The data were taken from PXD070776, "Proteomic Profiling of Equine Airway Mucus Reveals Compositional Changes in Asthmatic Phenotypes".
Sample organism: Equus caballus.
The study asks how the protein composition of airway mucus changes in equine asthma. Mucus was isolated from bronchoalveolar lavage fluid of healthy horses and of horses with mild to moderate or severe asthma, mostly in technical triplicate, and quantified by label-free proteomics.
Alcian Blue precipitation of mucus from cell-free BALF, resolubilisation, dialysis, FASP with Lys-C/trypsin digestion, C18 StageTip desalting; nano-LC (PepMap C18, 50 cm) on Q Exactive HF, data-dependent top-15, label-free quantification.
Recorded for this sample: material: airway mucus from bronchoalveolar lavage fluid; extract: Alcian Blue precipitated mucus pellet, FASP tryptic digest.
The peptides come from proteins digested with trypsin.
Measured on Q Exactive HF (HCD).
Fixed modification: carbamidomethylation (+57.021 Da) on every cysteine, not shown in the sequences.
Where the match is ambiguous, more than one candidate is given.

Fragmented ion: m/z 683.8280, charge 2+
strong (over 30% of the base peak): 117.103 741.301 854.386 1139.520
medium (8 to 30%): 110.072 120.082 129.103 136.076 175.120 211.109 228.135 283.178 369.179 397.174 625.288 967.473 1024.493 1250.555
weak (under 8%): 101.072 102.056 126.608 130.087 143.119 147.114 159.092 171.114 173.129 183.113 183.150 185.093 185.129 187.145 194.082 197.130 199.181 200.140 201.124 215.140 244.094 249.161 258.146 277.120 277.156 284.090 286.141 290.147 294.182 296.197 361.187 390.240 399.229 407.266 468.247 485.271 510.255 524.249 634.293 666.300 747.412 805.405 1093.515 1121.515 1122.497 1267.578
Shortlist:
- VQN[+0.9840]GLLGCYADR (confidence 99%)
Modified residues: deamidation on N3
Formula: C57H91N17O20S
Theoretical neutral mass: 1365.6347 Da
Explained intensity: 65%
Bond coverage: 10 of 11
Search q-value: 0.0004
Source protein: Fc gamma binding protein (FCGBP, A0A3Q2I7S8)
Species: Equus caballus
Identified fragments: 175.120 y1, 290.147 y2, 361.187 y3, 524.249 y4, 741.301 y6, 854.386 y7, 967.473 y8, 1024.493 y9, 1139.520 y10, 1267.578 y11, 634.293 y11 2+, 228.135 b2, 1121.515 y10-H2O, 1122.497 y10-NH3, 1250.555 y11-NH3, 625.288 y11-H2O 2+, 211.109 b2-NH3, 200.140 a2, 143.119 GL-CO internal, 171.114 GL internal, 244.094 QN[+0.9840] internal, 286.141 N[+0.9840]GL internal, 399.229 N[+0.9840]GLL internal, 101.072 Q immonium, 136.076 Y immonium